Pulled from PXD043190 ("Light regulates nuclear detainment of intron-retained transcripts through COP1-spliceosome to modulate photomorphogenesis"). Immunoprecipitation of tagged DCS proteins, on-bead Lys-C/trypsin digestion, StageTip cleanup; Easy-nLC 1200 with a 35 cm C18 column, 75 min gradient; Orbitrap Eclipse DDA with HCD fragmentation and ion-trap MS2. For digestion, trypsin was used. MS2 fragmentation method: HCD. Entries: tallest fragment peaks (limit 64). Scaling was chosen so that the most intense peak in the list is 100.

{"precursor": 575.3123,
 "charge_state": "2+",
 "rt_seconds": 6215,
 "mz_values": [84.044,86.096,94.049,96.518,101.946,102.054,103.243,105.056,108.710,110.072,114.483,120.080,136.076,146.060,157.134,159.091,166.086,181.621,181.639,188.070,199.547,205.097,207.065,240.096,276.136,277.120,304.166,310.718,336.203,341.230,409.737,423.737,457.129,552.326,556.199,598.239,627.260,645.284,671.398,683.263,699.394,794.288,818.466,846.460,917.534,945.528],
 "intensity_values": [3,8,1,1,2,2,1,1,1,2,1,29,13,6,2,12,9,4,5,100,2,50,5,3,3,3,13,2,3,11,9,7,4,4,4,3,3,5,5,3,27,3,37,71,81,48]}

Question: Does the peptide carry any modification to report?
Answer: No, none to report.

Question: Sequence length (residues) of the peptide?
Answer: Residues: 10.

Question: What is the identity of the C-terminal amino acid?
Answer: That is tryptophan (W).

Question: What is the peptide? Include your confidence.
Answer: {"ALRPGGFFVW": "99%"}

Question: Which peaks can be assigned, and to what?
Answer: 205.097: y1 | 304.166: y2 | 341.230: b3 | 552.326: b6 | 699.394: b7 | 846.460: b8 | 423.737: b8++ | 945.528: b9 | 157.134: a2 | 671.398: a7 | 818.466: a8 | 917.534: a9 | 86.096: Imm-L/I | 120.080: Imm-F | 159.091: Imm-W